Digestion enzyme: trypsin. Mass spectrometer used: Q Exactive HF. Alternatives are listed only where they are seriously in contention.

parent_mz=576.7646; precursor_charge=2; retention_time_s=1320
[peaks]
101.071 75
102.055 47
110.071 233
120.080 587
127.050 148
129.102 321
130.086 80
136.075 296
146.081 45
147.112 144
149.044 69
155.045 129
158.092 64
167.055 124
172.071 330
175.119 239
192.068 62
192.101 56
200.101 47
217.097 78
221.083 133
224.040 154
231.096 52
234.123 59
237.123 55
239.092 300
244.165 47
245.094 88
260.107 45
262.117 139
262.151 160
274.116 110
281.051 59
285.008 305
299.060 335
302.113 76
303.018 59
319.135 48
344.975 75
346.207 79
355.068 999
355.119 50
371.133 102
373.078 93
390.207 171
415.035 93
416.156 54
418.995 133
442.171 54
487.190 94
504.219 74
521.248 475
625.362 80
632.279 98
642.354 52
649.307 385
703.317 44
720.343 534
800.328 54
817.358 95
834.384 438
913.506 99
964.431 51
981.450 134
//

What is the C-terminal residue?
Arginine (R).

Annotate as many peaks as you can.
101.071 (immonium Q) | 120.080 (immonium F) | 155.045 (b2-NH3) | 158.092 (y1-NH3) | 172.071 (b2) | 175.119 (y1) | 200.101 (internal-AQ) | 234.123 (internal-NF-CO) | 260.107 (internal-QM) | 262.117 (internal-NF) | 262.151 (y2) | 302.113 (b3-NH3) | 319.135 (b3) | 390.207 (y3) | 416.156 (b4-NH3) | 487.190 (b5-NH3) | 504.219 (b5) | 521.248 (y4) | 632.279 (b6) | 649.307 (y5) | 703.317 (y6-NH3) | 720.343 (y6) | 817.358 (y7-NH3) | 834.384 (y7) | 964.431 (y8-NH3) | 981.450 (y8)

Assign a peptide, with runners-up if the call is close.
GNFNAQMQSR
Conf.: very strong

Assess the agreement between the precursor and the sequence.
The m/z calculates to 576.7644, so the error is +0.4 ppm.

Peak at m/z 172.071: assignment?
The peak at m/z 172.071 is assigned to b2, which represents the first 2 residues (GN), charge 1+.

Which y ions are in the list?
y1, y2, y3, y4, y5, y6, y7 and y8.